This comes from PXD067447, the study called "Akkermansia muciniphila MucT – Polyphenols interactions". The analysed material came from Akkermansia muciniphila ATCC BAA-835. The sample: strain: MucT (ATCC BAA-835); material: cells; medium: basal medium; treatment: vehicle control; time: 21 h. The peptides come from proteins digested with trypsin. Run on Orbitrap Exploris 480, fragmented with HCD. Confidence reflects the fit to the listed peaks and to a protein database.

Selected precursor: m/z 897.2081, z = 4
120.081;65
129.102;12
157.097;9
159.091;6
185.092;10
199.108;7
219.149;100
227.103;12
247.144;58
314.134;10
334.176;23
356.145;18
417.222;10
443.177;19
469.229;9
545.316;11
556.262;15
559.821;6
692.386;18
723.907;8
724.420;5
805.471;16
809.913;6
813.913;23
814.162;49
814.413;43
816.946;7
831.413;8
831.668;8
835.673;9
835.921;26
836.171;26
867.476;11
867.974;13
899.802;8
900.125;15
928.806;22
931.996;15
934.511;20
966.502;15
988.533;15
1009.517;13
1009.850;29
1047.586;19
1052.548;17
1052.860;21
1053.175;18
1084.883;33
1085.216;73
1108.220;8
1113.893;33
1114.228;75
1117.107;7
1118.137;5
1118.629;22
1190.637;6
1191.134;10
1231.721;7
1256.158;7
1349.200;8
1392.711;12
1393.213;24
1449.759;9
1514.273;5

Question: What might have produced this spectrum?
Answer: {"FVSPEELSGEMFEKLETWSQLALELFKNRGA": "99%"}

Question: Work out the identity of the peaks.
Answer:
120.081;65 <immonium F>
129.102;12 <unknown>
157.097;9 <int(SP-28)>
159.091;6 <immonium W>
185.092;10 <int(SP)>
199.108;7 <int(PE-28)>
219.149;100 <a2>
227.103;12 <int(PE)>
247.144;58 <b2>
314.134;10 <int(SPE)>
334.176;23 <b3>
356.145;18 <int(PEE)>
417.222;10 <y4>
443.177;19 <int(SPEE)>
469.229;9 <int(PEEL)>
545.316;11 <y5>
556.262;15 <int(PEELS)>
559.821;6 <y10^2+>
692.386;18 <y6>
723.907;8 <y13^2+>
724.420;5 <unknown>
805.471;16 <y7>
809.913;6 <unknown>
813.913;23 <y28^4+>
814.162;49 <y28^4+ isotope>
814.413;43 <y28^4+ 2nd isotope>
816.946;7 <y14^2+>
831.413;8 <unknown>
831.668;8 <unknown>
835.673;9 <y29^4+>
835.921;26 <y29^4+ isotope>
836.171;26 <y29^4+ 2nd isotope>
867.476;11 <y15^2+>
867.974;13 <y15^2+ isotope>
899.802;8 <y23^3+>
900.125;15 <unknown>
928.806;22 <y24^3+>
931.996;15 <y16^2+>
934.511;20 <y8>
966.502;15 <y25^3+>
988.533;15 <y17^2+>
1009.517;13 <y26^3+>
1009.850;29 <y26^3+ isotope>
1047.586;19 <y9>
1052.548;17 <unknown>
1052.860;21 <unknown>
1053.175;18 <unknown>
1084.883;33 <y28^3+>
1085.216;73 <y28^3+ isotope>
1108.220;8 <unknown>
1113.893;33 <y29^3+>
1114.228;75 <y29^3+ isotope>
1117.107;7 <y19^2+>
1118.137;5 <unknown>
1118.629;22 <y10>
1190.637;6 <y20^2+>
1191.134;10 <y20^2+ isotope>
1231.721;7 <y11>
1256.158;7 <y21^2+>
1349.200;8 <y23^2+>
1392.711;12 <y24^2+>
1393.213;24 <y24^2+ isotope>
1449.759;9 <unknown>
1514.273;5 <unknown>